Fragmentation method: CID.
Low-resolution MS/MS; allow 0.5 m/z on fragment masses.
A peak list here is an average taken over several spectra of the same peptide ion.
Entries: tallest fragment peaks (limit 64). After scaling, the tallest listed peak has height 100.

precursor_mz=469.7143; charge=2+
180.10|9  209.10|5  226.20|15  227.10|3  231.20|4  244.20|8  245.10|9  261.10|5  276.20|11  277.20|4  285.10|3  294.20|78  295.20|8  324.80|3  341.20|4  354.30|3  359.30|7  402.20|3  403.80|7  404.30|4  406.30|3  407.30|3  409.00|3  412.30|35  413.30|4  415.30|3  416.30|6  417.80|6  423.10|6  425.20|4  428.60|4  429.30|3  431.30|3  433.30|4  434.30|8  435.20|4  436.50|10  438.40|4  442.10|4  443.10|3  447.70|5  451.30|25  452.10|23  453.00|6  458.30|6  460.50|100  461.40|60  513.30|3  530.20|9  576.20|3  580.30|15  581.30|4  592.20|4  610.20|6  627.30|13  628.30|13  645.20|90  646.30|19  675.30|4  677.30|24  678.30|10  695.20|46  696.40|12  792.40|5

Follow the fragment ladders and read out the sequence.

Taking the precursor at m/z 469.7143 with its charge of 2+, we get a neutral mass of 937.414 Da.

y series, reading in from the C-terminus, initial value water plus a proton (19.018):
y2 294.20: +275.18 = possibly F + K/Q, or K/Q + M(+15.99)
y? 580.30: +286.10 = an unassigned stretch
y? 695.20: +114.90 = D
Intact peptide (MH+) less the final y ion: 243.22 = possibly D + K/Q, or E + N, or G + W, or R + S

b ions read from the N-terminal end; the starting point is a proton (1.007):
b2 244.20: +243.19 = possibly D + K/Q, or E + N, or G + W, or R + S
b3 359.30: +115.10 = D
b4 416.30: +57.00 = G
b5 530.20: +113.90 = N
b6 645.20: +115.00 = D
b7 792.40: +147.20 = F
From the final b ion to the whole peptide (MH+ minus water): 128.01 = K/Q

Combined: (243.19 Da)DGNDF(K/Q). These steps give only the mass of each gap.

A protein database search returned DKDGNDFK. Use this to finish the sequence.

243.19: DK, 243.122 by calculation
Total: 937.414 Da calculated, 937.414 Da from the precursor.

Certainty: 99%
Matched peaks:
mz,ion
226.20,b(2)-H2O+
244.20,b(2)+
276.20,y(2)-H2O+
294.20,y(2)+
341.20,b(3)-H2O+
359.30,b(3)+
412.30,y(7)++
416.30,b(4)+
460.50,prec-H2O++
513.30,b(5)-NH3+
530.20,b(5)+
580.30,y(5)+
581.30,y(5)+ 13C
627.30,b(6)-H2O+
645.20,b(6)+
646.30,b(6)+ 13C
677.30,y(6)-H2O+
678.30,y(6)-H2O+ 13C
695.20,y(6)+
792.40,b(7)+